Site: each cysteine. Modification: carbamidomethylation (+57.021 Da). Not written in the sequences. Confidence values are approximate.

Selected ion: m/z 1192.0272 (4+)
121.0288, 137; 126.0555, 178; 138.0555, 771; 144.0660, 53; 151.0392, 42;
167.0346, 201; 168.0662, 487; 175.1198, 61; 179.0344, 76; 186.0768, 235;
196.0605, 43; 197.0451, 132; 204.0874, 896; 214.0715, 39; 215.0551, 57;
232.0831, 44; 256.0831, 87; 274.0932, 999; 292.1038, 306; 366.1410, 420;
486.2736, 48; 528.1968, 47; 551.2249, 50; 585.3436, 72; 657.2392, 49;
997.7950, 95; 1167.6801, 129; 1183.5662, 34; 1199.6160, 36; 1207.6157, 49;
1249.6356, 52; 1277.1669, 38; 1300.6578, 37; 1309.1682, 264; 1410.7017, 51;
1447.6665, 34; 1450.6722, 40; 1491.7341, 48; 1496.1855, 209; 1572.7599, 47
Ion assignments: nothing assigned
Suggested sequence: unknown
Observed mass: 4764.080 Da

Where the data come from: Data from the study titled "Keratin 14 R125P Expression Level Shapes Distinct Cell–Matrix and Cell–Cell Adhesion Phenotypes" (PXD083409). Sample organism: Homo sapiens. Experimental condition: material: integrin adhesion complexes from keratinocytes; time: 72 h culture; extract: DTBP-crosslinked integrin adhesion complex isolation, in-gel trypsin digestion. Digestion was done with trypsin. Mass spectrometer used: Q Exactive HF.